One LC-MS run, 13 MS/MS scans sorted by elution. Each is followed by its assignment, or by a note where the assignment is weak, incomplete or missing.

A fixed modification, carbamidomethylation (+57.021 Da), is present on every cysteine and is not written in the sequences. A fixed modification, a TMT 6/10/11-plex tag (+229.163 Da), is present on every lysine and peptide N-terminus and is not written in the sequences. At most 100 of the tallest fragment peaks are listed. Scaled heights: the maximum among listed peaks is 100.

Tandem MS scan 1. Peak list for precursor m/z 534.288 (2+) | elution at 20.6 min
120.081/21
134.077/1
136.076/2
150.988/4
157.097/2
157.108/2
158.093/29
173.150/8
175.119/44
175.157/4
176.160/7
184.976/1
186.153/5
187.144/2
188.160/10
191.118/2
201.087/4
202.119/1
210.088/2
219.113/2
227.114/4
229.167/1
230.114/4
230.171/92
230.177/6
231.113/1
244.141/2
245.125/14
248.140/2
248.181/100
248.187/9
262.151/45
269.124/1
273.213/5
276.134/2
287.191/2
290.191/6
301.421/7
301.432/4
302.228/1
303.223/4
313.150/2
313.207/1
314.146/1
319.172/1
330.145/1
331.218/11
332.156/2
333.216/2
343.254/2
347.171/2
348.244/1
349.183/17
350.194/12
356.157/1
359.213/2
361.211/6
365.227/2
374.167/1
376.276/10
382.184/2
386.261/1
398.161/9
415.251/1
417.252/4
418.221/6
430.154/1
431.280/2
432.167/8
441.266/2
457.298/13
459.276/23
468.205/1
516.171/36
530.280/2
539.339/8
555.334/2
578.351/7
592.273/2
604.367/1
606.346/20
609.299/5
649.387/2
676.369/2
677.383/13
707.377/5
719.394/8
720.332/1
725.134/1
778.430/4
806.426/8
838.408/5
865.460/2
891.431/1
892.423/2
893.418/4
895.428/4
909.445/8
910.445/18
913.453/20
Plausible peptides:
  TQFAESR	98%
Neutral mass: 1066.561 Da
Ions assigned:
175.12,y1
262.15,y2
609.30,y5
331.22,b1
459.28,b2
606.35,b3
677.38,b4
806.43,b5
157.11,y1-H2O
158.09,y1-NH3
244.14,y2-H2O
245.13,y2-NH3
374.17,y3-NH3
592.27,y5-NH3
720.33,y6-NH3
441.27,b2-H2O
303.22,a1
431.28,a2
578.35,a3
649.39,a4
778.43,a5
347.17,QFA internal
120.08,imm(F)
230.17,cleaved tag

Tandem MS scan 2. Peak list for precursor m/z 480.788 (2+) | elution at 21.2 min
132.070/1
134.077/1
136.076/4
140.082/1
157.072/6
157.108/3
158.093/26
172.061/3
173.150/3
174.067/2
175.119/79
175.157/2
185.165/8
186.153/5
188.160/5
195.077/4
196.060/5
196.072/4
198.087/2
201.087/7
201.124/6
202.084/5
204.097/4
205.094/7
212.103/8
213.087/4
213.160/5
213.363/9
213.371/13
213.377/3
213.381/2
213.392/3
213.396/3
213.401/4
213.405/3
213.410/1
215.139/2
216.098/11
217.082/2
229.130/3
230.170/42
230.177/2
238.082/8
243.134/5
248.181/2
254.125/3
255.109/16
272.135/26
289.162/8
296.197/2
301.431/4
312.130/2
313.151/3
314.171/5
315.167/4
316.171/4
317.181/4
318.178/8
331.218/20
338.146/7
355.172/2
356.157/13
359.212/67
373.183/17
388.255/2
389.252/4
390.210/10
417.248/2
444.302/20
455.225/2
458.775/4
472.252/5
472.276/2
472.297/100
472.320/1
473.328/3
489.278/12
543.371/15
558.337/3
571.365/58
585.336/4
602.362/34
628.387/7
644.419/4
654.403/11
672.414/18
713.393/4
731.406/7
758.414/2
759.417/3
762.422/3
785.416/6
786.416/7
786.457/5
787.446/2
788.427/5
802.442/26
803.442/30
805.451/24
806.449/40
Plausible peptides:
  ELVGRAS	65%
  anything else	35%
Neutral mass: 959.561 Da
Ions assigned:
390.21,y4
489.28,y5
602.36,y6
359.21,b1
472.30,b2
571.37,b3
628.39,b4
373.18,y4-NH3
472.25,y5-NH3
585.34,y6-NH3
331.22,a1
444.30,a2
543.37,a3
472.28,p-NH3 2+
230.17,cleaved tag

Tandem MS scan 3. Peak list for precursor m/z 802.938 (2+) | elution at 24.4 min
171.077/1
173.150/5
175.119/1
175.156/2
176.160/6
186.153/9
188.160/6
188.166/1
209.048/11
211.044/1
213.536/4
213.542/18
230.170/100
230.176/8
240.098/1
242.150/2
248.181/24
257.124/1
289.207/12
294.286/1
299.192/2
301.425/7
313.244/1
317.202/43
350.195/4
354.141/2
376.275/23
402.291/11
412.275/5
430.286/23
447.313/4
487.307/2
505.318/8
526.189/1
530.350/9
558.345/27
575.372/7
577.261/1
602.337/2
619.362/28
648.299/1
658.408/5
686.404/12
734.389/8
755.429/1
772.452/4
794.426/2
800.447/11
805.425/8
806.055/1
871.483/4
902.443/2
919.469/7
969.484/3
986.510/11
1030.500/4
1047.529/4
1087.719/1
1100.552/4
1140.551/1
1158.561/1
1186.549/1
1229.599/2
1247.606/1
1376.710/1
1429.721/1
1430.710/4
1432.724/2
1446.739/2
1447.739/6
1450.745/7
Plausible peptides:
  SLQQNADNEK	99%
Neutral mass: 1603.861 Da
Ions assigned:
376.28,y1
505.32,y2
619.36,y3
734.39,y4
805.43,y5
919.47,y6
1047.53,y7
317.20,b1
430.29,b2
558.35,b3
686.40,b4
800.45,b5
871.48,b6
986.51,b7
1100.55,b8
1229.60,b9
487.31,y2-H2O
602.34,y3-NH3
902.44,y6-NH3
1030.50,y7-NH3
1158.56,y8-NH3
412.28,b2-H2O
969.48,b7-NH3
289.21,a1
402.29,a2
530.35,a3
658.41,a4
772.45,a5
794.43,p-NH3 2+
242.15,LQ internal
257.12,QQ internal
230.17,cleaved tag

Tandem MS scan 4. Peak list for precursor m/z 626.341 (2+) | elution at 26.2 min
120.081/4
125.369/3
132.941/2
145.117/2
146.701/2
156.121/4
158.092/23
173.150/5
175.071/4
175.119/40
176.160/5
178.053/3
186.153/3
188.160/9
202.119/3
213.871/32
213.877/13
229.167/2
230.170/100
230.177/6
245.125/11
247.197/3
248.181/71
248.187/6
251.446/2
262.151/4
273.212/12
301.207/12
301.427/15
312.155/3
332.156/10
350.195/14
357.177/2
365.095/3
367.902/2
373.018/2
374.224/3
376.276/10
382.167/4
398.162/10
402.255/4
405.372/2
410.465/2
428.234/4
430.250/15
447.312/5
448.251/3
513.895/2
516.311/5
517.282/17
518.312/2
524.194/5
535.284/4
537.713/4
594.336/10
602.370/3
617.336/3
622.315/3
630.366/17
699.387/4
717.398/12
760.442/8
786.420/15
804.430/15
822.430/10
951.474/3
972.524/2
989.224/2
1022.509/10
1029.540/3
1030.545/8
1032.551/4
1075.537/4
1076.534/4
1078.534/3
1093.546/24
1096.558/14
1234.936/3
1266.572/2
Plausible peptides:
  AESLSSVSSR	99%
Neutral mass: 1250.667 Da
Ions assigned:
175.12,y1
262.15,y2
448.25,y4
535.28,y5
622.32,y6
822.43,y8
951.47,y9
301.21,b1
430.25,b2
517.28,b3
630.37,b4
717.40,b5
804.43,b6
158.09,y1-NH3
245.13,y2-NH3
332.16,y3-NH3
699.39,b5-H2O
786.42,b6-H2O
972.52,b8-H2O
273.21,a1
402.26,a2
602.37,a4
617.34,p-H2O 2+
230.17,cleaved tag

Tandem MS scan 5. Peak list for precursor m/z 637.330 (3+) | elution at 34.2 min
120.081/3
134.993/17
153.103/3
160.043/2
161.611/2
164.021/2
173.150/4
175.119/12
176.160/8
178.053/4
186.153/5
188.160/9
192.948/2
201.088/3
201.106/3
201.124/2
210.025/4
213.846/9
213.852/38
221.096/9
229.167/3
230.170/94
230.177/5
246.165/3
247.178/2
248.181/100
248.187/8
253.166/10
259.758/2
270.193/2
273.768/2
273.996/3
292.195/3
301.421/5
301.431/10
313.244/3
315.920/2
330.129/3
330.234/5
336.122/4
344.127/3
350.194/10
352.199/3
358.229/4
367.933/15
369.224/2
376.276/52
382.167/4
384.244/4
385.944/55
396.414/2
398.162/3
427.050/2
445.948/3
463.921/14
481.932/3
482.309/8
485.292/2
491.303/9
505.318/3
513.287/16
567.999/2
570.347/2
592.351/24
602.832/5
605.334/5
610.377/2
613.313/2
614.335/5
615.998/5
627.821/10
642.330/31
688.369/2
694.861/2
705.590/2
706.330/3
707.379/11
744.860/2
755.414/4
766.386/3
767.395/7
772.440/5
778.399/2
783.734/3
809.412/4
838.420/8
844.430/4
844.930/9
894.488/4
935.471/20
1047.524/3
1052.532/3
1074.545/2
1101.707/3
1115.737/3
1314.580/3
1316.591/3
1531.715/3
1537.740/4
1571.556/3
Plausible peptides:
  M(ox)AEELRPMDTDK	99%
Neutral mass: 1908.968 Da
Ions assigned:
376.28,y1
491.30,y2
592.35,y3
707.38,y4
838.42,y5
935.47,y6
602.83,y8 2+
767.40,y11 2+
706.33,b4
1074.55,y7-NH3
384.24,b2-CH4SO
513.29,b3-CH4SO
642.33,b4-CH4SO
755.41,b5-CH4SO
616.00,p-CH4SO 3+
230.17,cleaved tag

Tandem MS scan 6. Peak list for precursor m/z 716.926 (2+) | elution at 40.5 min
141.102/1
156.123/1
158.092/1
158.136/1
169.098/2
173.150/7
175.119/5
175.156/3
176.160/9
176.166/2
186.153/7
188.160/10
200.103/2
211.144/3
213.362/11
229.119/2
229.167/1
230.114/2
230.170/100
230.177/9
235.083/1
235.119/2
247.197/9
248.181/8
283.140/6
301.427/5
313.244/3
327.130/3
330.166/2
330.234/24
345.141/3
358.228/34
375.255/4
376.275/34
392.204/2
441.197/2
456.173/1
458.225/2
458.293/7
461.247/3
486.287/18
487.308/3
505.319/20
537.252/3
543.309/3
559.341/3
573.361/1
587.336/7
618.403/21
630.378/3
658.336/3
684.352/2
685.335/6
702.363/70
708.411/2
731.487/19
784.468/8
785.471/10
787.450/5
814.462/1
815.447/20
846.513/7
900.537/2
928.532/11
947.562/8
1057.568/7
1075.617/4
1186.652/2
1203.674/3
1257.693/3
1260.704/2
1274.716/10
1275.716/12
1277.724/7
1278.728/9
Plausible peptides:
  QQTDILEK	99%
Neutral mass: 1431.837 Da
Ions assigned:
376.28,y1
505.32,y2
618.40,y3
731.49,y4
846.51,y5
947.56,y6
1075.62,y7
358.23,b1
486.29,b2
587.34,b3
702.36,b4
815.45,b5
928.53,b6
1057.57,b7
487.31,y2-H2O
684.35,b4-H2O
685.34,b4-NH3
330.23,a1
458.29,a2
559.34,a3
787.45,a5
900.54,a6
708.41,p-NH3 2+
229.12,DI internal
230.11,QT internal
327.13,QTD-H2O internal
330.17,TDI internal
345.14,QTD internal
458.23,QTDI internal
230.17,cleaved tag

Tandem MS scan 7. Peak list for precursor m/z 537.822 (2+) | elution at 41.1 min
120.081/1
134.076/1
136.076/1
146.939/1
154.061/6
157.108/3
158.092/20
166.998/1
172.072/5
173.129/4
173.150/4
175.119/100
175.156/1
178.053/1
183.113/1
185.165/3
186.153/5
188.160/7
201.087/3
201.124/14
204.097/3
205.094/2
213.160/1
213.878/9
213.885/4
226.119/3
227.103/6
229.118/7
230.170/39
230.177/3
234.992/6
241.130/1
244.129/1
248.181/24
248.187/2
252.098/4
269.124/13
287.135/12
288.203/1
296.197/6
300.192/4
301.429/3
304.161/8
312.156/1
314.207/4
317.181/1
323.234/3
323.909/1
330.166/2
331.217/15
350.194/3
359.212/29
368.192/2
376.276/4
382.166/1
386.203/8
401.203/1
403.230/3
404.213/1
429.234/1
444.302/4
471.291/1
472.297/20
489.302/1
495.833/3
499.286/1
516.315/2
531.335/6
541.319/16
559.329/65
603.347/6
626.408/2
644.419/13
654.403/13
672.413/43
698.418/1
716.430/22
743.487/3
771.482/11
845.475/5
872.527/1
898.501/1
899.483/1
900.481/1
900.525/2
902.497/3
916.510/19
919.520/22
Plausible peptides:
  ELSLVER	99%
Neutral mass: 1073.629 Da
Ions assigned:
175.12,y1
304.16,y2
403.23,y3
516.32,y4
603.35,y5
716.43,y6
359.21,b1
472.30,b2
559.33,b3
672.41,b4
771.48,b5
900.53,b6
157.11,y1-H2O
158.09,y1-NH3
287.14,y2-NH3
386.20,y3-NH3
499.29,y4-NH3
698.42,y6-H2O
541.32,b3-H2O
654.40,b4-H2O
331.22,a1
444.30,a2
531.34,a3
644.42,a4
743.49,a5
872.53,a6
173.13,LS-CO internal
183.11,LS-H2O internal
185.17,LV-CO internal
201.12,LS internal
213.16,LV internal
229.12,VE internal
296.20,LSL-H2O internal
300.19,SLV internal
314.21,LSL internal
429.23,SLVE internal
230.17,cleaved tag

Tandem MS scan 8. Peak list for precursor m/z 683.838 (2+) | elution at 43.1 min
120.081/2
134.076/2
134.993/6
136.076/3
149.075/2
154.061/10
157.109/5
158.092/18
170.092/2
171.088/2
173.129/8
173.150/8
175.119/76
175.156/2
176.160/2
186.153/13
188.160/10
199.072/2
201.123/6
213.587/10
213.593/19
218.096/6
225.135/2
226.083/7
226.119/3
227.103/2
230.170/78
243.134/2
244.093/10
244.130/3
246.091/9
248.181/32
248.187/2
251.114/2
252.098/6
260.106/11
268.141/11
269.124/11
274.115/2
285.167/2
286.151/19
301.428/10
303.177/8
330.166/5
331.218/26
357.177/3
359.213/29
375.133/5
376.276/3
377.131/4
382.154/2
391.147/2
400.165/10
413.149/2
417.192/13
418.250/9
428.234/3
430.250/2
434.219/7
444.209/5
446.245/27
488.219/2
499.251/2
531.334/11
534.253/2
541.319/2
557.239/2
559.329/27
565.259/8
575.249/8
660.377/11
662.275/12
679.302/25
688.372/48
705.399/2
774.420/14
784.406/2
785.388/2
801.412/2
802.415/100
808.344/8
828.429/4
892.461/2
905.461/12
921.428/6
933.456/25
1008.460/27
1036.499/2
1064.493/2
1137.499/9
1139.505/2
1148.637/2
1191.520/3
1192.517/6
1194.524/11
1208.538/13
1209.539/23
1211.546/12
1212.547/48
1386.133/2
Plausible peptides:
  ESLENMMQR	99%
Neutral mass: 1365.661 Da
Ions assigned:
175.12,y1
303.18,y2
434.22,y3
565.26,y4
679.30,y5
808.34,y6
921.43,y7
1008.46,y8
359.21,b1
446.25,b2
559.33,b3
688.37,b4
802.42,b5
933.46,b6
1064.49,b7
157.11,y1-H2O
158.09,y1-NH3
285.17,y2-H2O
286.15,y2-NH3
417.19,y3-NH3
662.28,y5-NH3
428.23,b2-H2O
541.32,b3-H2O
784.41,b5-H2O
785.39,b5-NH3
331.22,a1
418.25,a2
531.33,a3
660.38,a4
774.42,a5
905.46,a6
1036.50,a7
173.13,SL-CO internal
201.12,SL internal
218.10,NM-CO internal
226.08,EN-H2O internal
243.13,LE internal
244.09,EN internal
246.09,NM internal
260.11,MQ internal
330.17,SLE internal
357.18,LEN internal
375.13,ENM internal
377.13,NMM internal
391.15,MMQ internal
444.21,SLEN internal
488.22,LENM internal
230.17,cleaved tag

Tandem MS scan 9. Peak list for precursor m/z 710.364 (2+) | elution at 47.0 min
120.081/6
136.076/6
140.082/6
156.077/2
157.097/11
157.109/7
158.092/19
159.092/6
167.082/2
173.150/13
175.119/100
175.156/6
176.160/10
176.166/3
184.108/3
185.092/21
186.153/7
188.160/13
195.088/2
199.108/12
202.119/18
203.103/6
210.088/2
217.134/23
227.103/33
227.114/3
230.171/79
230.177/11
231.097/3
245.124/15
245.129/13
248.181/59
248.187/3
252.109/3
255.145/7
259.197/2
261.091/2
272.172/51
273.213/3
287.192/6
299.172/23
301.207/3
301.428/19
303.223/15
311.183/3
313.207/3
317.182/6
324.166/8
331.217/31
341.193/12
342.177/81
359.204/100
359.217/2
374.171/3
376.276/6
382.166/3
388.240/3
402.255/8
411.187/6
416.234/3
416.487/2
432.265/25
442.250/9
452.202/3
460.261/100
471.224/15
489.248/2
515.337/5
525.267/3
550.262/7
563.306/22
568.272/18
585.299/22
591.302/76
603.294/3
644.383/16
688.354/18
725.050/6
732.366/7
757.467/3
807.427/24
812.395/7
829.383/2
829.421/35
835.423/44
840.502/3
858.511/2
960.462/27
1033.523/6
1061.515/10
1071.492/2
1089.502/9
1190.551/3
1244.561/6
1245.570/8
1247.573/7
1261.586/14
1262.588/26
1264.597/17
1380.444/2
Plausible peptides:
  TEMPFPEPSR	99%
Neutral mass: 1418.713 Da
Ions assigned:
175.12,y1
359.20,y3
585.30,y5
732.37,y6
829.42,y7
960.46,y8
1089.50,y9
331.22,b1
460.26,b2
591.30,b3
688.35,b4
835.42,b5
1061.52,b7
157.11,y1-H2O
158.09,y1-NH3
245.12,y2-NH3
341.19,y3-H2O
342.18,y3-NH3
471.22,y4-NH3
568.27,y5-NH3
812.40,y7-NH3
1071.49,y9-H2O
442.25,b2-H2O
303.22,a1
432.27,a2
563.31,a3
807.43,a5
1033.52,a7
157.10,PS-CO internal
167.08,PS-H2O internal
185.09,PS internal
199.11,PE-CO internal
217.13,PF-CO internal
227.10,PE internal
245.13,PF internal
261.09,EM internal
374.17,FPE internal
411.19,PEPS internal
120.08,imm(F)
230.17,cleaved tag

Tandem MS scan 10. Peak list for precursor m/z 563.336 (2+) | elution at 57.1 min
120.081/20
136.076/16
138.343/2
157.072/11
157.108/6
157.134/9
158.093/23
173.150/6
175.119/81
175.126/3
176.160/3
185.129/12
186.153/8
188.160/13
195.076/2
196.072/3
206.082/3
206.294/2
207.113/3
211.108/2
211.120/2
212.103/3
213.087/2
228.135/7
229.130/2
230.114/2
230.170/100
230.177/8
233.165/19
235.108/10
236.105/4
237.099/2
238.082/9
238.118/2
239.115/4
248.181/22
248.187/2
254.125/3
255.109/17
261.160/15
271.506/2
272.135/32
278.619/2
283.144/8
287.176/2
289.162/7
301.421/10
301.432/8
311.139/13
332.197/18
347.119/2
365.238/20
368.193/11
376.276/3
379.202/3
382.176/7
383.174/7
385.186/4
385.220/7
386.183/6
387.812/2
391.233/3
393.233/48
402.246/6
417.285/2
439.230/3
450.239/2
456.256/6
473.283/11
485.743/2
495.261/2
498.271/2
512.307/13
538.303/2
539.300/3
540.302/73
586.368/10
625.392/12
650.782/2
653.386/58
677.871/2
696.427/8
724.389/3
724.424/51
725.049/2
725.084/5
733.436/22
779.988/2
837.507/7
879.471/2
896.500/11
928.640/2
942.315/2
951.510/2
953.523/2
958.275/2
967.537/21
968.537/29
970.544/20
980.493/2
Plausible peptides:
  YFIALNR	99%
Neutral mass: 1124.657 Da
Ions assigned:
175.12,y1
289.16,y2
402.25,y3
473.28,y4
586.37,y5
733.44,y6
393.23,b1
540.30,b2
653.39,b3
724.42,b4
837.51,b5
157.11,y1-H2O
158.09,y1-NH3
272.14,y2-NH3
385.22,y3-NH3
456.26,y4-NH3
365.24,a1
512.31,a2
625.39,a3
696.43,a4
157.13,IA-CO internal
185.13,IA internal
228.14,LN internal
233.17,FI-CO internal
261.16,FI internal
332.20,FIA internal
120.08,imm(F)
136.08,imm(Y)
230.17,cleaved tag

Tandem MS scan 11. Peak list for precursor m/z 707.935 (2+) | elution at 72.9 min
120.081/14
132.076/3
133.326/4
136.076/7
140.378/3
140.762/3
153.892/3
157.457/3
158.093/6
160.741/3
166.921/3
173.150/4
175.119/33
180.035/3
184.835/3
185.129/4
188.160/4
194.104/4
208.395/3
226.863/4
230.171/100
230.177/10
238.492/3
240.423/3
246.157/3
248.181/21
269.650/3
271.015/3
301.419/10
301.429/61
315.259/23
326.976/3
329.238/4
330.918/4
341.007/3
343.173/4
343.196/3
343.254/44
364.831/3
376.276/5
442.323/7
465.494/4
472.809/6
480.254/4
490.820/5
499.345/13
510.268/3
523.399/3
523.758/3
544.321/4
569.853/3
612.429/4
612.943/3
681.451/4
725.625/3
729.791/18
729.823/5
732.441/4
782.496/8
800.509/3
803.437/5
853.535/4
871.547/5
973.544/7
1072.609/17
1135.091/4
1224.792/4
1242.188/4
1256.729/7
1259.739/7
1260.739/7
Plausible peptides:
  IVGLSTALANAR	99%
Neutral mass: 1413.855 Da
Ions assigned:
175.12,y1
246.16,y2
544.32,y5
803.44,y8
973.54,y10
1072.61,y11
343.25,b1
442.32,b2
499.35,b3
612.43,b4
800.51,b6
871.55,b7
158.09,y1-NH3
343.17,y3-NH3
681.45,b5-H2O
782.50,b6-H2O
853.54,b7-H2O
315.26,a1
230.17,cleaved tag

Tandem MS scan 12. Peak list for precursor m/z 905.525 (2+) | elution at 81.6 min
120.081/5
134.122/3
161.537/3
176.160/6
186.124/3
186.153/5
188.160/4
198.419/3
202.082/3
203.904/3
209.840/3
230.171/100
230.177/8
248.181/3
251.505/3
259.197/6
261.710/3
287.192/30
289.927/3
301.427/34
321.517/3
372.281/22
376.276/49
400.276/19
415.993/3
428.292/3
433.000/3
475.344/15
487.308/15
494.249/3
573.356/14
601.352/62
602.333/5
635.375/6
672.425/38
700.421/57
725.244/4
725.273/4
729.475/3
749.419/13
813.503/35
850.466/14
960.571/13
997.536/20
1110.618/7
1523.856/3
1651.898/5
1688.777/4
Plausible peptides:
  GLSNVLFTNCVK	99%
Neutral mass: 1809.035 Da
Ions assigned:
376.28,y1
475.34,y2
635.38,y3
749.42,y4
850.47,y5
997.54,y6
1110.62,y7
1523.86,y11
287.19,b1
400.28,b2
487.31,b3
601.35,b4
700.42,b5
813.50,b6
960.57,b7
259.20,a1
372.28,a2
573.36,a4
672.43,a5
202.08,SN internal
120.08,imm(F)
230.17,cleaved tag

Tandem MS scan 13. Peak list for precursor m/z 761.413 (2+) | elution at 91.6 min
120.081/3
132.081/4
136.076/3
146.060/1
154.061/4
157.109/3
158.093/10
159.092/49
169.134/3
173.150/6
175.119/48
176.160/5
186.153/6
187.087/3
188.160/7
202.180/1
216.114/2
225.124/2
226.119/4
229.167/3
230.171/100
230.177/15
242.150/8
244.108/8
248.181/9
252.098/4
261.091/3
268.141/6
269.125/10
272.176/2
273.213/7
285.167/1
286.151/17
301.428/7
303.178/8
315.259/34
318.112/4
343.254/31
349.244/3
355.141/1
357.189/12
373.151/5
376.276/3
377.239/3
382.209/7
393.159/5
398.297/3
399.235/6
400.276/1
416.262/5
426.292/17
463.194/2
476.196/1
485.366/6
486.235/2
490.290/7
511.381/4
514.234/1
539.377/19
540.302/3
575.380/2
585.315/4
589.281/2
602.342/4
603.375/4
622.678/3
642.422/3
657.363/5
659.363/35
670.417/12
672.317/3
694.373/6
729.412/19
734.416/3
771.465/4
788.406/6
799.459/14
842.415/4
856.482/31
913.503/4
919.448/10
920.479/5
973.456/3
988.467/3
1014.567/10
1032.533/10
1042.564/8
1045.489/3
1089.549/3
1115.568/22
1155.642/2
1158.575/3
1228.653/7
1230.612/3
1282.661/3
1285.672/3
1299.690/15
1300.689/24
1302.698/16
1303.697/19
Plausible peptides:
  LM(ox)LMEGWLQR	99%
Neutral mass: 1520.811 Da
Ions assigned:
175.12,y1
303.18,y2
416.26,y3
602.34,y4
659.36,y5
788.41,y6
919.45,y7
1032.53,y8
343.25,b1
490.29,b2
603.38,b3
734.42,b4
920.48,b6
157.11,y1-H2O
158.09,y1-NH3
285.17,y2-H2O
286.15,y2-NH3
399.24,y3-NH3
585.32,y4-NH3
1115.57,y9-CH4SO
426.29,b2-CH4SO
539.38,b3-CH4SO
670.42,b4-CH4SO
799.46,b5-CH4SO
856.48,b6-CH4SO
1042.56,b7-CH4SO
1155.64,b8-CH4SO
315.26,a1
575.38,a3
729.41,p-CH4SO 2+
318.11,MEG internal
355.14,EGW-H2O internal
373.15,EGW internal
486.24,EGWL internal
159.09,imm(W)
230.17,cleaved tag

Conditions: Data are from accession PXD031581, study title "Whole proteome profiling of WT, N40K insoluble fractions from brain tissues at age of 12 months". The sample was sourced from Mus musculus. Recorded for this sample: run type: fraction series; material: hippocampus; time: 12 months of age; extract: RIPA-insoluble fraction (8 M urea, 2% SDS); tmt mix: wild type and N40K transgenic; fraction: 35. Proteins were digested with trypsin. MS2 spectra: HCD, acquired on Q Exactive HF.